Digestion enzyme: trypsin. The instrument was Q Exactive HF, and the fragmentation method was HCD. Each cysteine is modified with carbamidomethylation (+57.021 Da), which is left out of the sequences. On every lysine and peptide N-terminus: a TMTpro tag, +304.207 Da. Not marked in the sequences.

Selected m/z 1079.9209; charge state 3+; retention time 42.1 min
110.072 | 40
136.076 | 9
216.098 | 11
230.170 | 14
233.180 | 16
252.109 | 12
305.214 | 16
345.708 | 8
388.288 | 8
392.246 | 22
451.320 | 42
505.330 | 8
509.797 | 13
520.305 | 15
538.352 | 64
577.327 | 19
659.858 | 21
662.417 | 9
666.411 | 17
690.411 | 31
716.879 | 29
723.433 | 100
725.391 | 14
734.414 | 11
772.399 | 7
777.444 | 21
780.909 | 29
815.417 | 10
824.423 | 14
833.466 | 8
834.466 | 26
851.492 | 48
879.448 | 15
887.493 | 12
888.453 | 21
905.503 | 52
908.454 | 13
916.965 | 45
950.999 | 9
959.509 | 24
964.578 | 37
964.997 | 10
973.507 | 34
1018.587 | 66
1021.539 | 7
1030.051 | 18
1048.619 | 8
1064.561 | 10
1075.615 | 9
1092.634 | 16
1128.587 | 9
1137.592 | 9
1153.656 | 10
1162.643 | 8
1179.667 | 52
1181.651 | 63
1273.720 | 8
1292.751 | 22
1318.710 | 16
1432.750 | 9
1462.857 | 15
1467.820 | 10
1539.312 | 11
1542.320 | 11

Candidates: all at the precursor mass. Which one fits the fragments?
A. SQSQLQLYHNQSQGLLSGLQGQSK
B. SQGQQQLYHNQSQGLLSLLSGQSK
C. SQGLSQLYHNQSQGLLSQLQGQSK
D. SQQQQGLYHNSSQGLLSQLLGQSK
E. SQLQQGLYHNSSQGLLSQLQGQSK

SQGLSQLYHNQSQGLLSQLQGQSK, labeled C.

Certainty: firm, 99%
Peaks accounted for: imm(H) (110.072), imm(Y) (136.076), internal-SQ (216.098), internal-HN (252.109), tag ion (305.214), b1 (392.246), y1 (451.320), b2 (520.305), y2 (538.352), b3 (577.327), b9²⁺ (659.858), a4 (662.417), y3 (666.411), b4 (690.411), b10²⁺ (716.879), y4 (723.433), b11-NH3²⁺ (772.399), b5 (777.444), b11²⁺ (780.909), b12-H2O²⁺ (815.417), b12²⁺ (824.423), y5-NH3 (834.466), y5 (851.492), b13-H2O²⁺ (879.448), b6-H2O (887.493), b13²⁺ (888.453), b6 (905.503), b14-NH3²⁺ (908.454), b14²⁺ (916.965), y6 (964.578), b15-NH3²⁺ (964.997), b15²⁺ (973.507), b7 (1018.587), b16-NH3²⁺ (1021.539), b16²⁺ (1030.051), b17-H2O²⁺ (1064.561), y7-NH3 (1075.615), y7 (1092.634), b18-H2O²⁺ (1128.587), b18²⁺ (1137.592), a8 (1153.656), y8-NH3 (1162.643), y8 (1179.667), b8 (1181.651), y9 (1292.751), b9 (1318.710), b10 (1432.750), y11 (1462.857)